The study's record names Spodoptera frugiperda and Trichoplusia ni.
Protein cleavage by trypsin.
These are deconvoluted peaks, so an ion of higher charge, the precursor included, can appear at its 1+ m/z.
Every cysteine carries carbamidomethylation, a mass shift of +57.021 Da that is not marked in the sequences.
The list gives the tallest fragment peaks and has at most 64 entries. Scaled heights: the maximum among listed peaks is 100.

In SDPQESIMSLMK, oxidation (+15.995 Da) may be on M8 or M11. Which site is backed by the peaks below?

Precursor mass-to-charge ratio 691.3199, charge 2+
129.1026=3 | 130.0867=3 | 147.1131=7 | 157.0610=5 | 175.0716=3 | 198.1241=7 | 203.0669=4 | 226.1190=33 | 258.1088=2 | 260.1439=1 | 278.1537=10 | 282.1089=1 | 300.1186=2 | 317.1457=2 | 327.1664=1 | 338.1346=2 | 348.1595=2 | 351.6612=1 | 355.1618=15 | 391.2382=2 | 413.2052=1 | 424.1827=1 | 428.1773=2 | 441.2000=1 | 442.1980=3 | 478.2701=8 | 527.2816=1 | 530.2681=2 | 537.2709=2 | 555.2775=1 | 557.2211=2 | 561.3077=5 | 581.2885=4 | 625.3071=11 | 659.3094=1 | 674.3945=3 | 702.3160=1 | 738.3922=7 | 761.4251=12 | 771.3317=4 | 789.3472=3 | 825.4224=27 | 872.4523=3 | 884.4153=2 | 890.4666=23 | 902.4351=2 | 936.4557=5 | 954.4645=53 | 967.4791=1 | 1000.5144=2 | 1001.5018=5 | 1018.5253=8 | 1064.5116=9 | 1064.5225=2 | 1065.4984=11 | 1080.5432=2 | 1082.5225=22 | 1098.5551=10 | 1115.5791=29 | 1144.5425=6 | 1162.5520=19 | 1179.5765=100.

Assigned site M8: SDPQESIM(+15.99)SLMK. Evidence: y2 at 278.1537, y3 at 391.2382 and y4 at 478.2701. Fits M8. Does not fit M11.

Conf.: 0.99
Identified fragments: y1 (147.1131); y2 (278.1537); y3 (391.2382); y4 (478.2701); y5 (625.3071); y6 (738.3922); y7 (825.4224); y8 (954.4645); y9 (1082.5225); y10 (1179.5765); b2 (203.0669); b3 (300.1186); b4 (428.1773); b5 (557.2211); y1-H2O (129.1026); y1-NH3 (130.0867); y2-H2O (260.1439); y5-CH4SO (561.3077); y6-CH4SO (674.3945); y7-CH4SO (761.4251); y8-CH4SO (890.4666); y8-H2O (936.4557); y9-CH4SO (1018.5253); y9-H2O (1064.5116); y9-NH3 (1065.4984); y10-CH4SO (1115.5791); y10-NH3 (1162.5520); y10-H2O++ (581.2885); b3-H2O (282.1089); a2 (175.0716); internal PQ-CO (198.1241); internal PQ (226.1190); internal QE (258.1088); internal SIM(+15.99) (348.1595); internal PQE (355.1618); internal PQESI (555.2775); internal PQESIM(+15.99) (702.3160)